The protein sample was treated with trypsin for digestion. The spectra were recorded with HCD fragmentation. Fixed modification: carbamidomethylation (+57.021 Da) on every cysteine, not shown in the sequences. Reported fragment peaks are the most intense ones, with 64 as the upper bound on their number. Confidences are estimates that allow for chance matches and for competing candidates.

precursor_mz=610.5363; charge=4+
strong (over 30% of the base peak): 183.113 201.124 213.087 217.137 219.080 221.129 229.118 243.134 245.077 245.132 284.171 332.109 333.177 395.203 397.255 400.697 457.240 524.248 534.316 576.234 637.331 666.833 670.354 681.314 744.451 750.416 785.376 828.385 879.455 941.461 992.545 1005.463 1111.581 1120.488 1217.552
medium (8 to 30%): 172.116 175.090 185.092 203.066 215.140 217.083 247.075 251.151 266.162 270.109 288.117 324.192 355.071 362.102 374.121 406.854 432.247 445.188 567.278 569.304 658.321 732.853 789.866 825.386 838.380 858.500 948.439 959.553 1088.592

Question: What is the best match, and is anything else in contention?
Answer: {"MLSDELTADMDEETNPLHLHK": "99%"}

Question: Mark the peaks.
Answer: 744.451 y(6); 217.137 a(2); 576.234 b(5); 332.109 int SDE; 534.316 y(4); 666.833 y(11)++; 284.171 y(2); 245.132 b(2); 397.255 y(3); 959.553 y(8); 270.109 int TAD-H2O; 288.117 int TAD; 858.500 y(7); 825.386 y(14)++; 658.321 y(11)-NH3++; 266.162 y(2)-H2O; 789.866 y(13)++; 374.121 int DEE; 362.102 int DMD; 1088.592 y(9)
Probably co-isolated: MANIHNFILGLPDGYDTHVGEK, 4+, precursor 611.06. Ions: 333.177 y(3); 432.247 y(4); 569.304 y(5); 670.354 y(6); 681.314 b(6); 785.376 y(7); 828.385 b(7); 948.439 y(8); 1005.463 y(9); 1111.581 b(10); 1120.488 y(10); 1217.552 y(11)